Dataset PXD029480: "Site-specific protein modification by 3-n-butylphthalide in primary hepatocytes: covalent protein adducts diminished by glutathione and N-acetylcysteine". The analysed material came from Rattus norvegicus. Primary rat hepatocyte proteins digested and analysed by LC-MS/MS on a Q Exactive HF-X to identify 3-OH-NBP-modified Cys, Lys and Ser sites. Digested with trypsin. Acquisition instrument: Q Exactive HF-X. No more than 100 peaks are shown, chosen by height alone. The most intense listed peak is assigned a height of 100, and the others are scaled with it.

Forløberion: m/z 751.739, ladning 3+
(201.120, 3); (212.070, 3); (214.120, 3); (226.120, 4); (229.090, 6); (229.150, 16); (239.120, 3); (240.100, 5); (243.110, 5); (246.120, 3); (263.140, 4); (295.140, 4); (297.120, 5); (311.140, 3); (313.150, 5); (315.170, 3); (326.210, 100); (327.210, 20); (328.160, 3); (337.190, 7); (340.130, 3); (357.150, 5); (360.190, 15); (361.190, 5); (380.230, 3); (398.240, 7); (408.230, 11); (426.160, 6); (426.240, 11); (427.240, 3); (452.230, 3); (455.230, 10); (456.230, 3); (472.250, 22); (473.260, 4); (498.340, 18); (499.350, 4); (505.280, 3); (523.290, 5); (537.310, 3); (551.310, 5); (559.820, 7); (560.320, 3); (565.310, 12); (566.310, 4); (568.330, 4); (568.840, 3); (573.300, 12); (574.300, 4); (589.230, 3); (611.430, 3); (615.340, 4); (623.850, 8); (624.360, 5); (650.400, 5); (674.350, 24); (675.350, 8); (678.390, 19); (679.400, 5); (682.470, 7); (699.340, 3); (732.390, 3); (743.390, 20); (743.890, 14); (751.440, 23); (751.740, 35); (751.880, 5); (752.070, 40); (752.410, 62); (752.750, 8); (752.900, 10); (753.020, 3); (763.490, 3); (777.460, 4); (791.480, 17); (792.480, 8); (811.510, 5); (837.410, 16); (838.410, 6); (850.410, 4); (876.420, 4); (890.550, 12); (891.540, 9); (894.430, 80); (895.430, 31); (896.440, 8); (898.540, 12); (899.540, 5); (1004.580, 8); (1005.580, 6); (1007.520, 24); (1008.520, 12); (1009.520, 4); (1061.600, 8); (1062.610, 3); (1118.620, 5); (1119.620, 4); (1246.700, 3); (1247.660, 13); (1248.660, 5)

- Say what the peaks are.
  472.250 (y4) | 573.300 (y5) | 674.350 (y6) | 837.410 (y7) | 894.430 (y8) | 1007.520 (y9) | 315.170 (b4) | 565.310 (b6) | 678.390 (b7) | 791.480 (b8) | 890.550 (b9) | 1004.580 (b10) | 1118.620 (b11) | 559.820 (b11++) | 1246.700 (b12) | 623.850 (b12++) | 455.230 (y4-NH3) | 876.420 (y8-H2O) | 551.310 (b11-NH3++) | 615.340 (b12-NH3++) | 650.400 (a7) | 751.740 (prec+++) | 214.120 (internal VN) | 243.110 (internal NQ) | 328.160 (internal VNN) | 357.150 (internal NNQ) | 456.230 (y4-NH3 iso1) | 560.320 (b11++ iso1) | 566.310 (b6 iso1) | 574.300 (y5 iso1) | 675.350 (y6 iso1) | 752.070 (prec+++ iso1) | 752.410 (prec+++ iso2) | 752.750 (prec+++ iso3) | 792.480 (b8 iso1) | 838.410 (y7 iso1) | 895.430 (y8 iso1) | 896.440 (y8 iso2) | 1005.580 (b10 iso1) | 1008.520 (y9 iso1) | 1009.520 (y9 iso2) | 1119.620 (b11 iso1)

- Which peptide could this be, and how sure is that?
  IGGSIHLIVNNQLGYTTPAER [0.99]

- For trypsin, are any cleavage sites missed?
  No missed cleavages.

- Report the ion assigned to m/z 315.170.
  That peak, m/z 315.170, is b4: the first 4 residues (IGGS), charge 1+.

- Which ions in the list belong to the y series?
  y4, y5, y6, y7, y8 and y9.

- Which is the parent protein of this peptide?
  2-oxoadipate dehydrogenase complex component E1 (Dhtkd1, Q4KLP0), residues 356 to 376; the same sequence is also encoded elsewhere (other genes: 1).